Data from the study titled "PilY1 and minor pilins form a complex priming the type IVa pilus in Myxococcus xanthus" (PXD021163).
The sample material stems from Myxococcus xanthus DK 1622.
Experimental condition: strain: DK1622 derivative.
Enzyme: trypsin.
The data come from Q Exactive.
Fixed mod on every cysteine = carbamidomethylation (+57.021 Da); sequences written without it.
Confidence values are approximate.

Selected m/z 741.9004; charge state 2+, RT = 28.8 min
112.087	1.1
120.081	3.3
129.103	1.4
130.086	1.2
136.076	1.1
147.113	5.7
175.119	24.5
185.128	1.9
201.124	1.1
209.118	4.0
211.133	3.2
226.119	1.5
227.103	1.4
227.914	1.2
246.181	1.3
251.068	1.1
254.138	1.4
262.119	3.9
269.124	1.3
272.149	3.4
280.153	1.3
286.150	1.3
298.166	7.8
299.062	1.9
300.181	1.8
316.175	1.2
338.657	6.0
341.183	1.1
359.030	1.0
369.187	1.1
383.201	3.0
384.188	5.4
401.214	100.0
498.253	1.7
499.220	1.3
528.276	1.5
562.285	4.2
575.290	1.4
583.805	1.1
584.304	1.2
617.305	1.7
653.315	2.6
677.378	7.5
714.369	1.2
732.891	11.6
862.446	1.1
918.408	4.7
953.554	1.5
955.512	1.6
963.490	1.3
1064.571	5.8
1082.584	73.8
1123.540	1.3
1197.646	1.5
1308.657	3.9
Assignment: EREIQIVVDPER, probability 0.99
Monoisotopic mass: 1481.7838 Da
Intensity explained: 75%
Bond coverage: 6 of 11
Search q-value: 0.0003
Protein match: RND transporter, hydrophobe/amphiphile efflux-1 (HAE1) family (MXAN_2967, Q1D847)
Position in protein: 178-189
Protein's organism: Myxococcus xanthus
Measured neutral mass: 1481.786 Da
Peak assignments: 112.087 = R-NH3 immonium, 175.119 = y1, 227.103 = internal PE, 269.124 = b2-NH3, 286.150 = b2, 383.201 = y3-H2O, 384.188 = y3-NH3, 401.214 = y3, 499.220 = y4-NH3, 528.276 = b4, 677.378 = y11^2+, 714.369 = y6, 732.891 = p-H2O^2+, 955.512 = y8, 1064.571 = b9-H2O, 1082.584 = b9, 1197.646 = y10, 1308.657 = b11